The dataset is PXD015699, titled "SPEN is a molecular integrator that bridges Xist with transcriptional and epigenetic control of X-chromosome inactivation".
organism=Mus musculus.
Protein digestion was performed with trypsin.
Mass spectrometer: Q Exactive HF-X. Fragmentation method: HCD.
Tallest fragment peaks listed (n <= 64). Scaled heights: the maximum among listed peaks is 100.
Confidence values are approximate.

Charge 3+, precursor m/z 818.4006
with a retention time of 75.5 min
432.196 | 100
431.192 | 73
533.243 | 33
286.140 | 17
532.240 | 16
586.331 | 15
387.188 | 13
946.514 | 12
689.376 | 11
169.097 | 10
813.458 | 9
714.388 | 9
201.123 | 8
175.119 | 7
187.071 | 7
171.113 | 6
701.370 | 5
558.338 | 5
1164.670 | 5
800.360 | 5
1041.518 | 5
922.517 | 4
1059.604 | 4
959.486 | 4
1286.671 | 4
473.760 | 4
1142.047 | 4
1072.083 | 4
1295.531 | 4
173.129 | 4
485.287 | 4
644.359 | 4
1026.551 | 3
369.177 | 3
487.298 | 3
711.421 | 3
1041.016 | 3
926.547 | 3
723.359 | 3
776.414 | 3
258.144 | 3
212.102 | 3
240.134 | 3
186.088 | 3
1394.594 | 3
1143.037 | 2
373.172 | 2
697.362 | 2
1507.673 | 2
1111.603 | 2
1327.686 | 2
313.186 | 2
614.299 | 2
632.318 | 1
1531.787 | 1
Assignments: 286.140 b3 | 387.188 int. EEK | 946.514 y8 | 689.376 y6 | 175.119 y1 | 171.113 b2 | 558.338 y5 | 1041.518 y17^2+ M+1 | 1059.604 y9 | 959.486 y16^2+ | 473.760 y8^2+ | 1142.047 y19^2+ | 1295.531 b11 | 644.359 y11^2+ | 369.177 int. EEK-H2O | 487.298 y4 | 1041.016 y17^2+ | 723.359 y18^3+ | 258.144 a3 | 1394.594 b12 | 373.172 b4 | 1507.673 b13 | 313.186 int. AQI | 1531.787 y13
Top hit: GLDSYEEKEDEVIKEMAAQIR (prob. 0.99)
Mods: none; Molecular formula: C104H169N27O39S; Calculated monoisotopic mass: 2452.1792 Da; Cleavages seen: 13 of 20; From protein: Centrosomal AT-AC splicing factor (Cenatac, Q4VA36); Residues: 136-156; Protein's organism: Mus musculus